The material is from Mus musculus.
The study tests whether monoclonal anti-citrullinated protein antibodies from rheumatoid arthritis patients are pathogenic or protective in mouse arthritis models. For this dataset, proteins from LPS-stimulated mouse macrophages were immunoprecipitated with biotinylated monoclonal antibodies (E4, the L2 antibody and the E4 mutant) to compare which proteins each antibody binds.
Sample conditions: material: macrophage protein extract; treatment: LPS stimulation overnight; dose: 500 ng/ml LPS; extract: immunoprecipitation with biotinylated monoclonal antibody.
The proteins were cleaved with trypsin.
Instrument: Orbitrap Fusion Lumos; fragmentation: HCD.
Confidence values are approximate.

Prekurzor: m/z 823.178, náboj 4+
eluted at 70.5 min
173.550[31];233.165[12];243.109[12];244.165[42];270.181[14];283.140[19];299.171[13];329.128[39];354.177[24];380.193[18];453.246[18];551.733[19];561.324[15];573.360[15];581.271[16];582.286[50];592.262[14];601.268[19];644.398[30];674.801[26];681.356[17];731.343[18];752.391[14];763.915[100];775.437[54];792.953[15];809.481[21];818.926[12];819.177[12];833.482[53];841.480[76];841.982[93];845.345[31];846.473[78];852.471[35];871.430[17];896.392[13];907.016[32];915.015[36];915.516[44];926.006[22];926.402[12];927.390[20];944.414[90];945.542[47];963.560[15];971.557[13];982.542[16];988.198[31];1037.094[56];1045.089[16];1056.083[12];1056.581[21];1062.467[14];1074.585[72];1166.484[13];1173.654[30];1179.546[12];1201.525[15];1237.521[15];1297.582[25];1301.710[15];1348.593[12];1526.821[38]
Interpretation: C(+57.02)PAPNLEGGPSVFIFPPNIKDVLM(+15.99)ISLTPK, carrying a sodium ion in place of a proton (+21.982 Da) at an undetermined site
Assignment confidence: low
Neutral mass: 3288.683 Da
Explained peaks: 244.165 -> y2, 792.953 -> y14++, 841.480 -> y15++, 561.324 -> y15+++, 915.015 -> y16++, 971.557 -> y17++, 1045.089 -> y18++, 329.128 -> b3, 1201.525 -> b12, 1348.593 -> b13, 809.481 -> y15-CH4SO++, 818.926 -> precursor-NH3++++, 819.177 -> precursor-NH3++++ isotope, 841.982 -> y15++ isotope, 915.516 -> y16++ isotope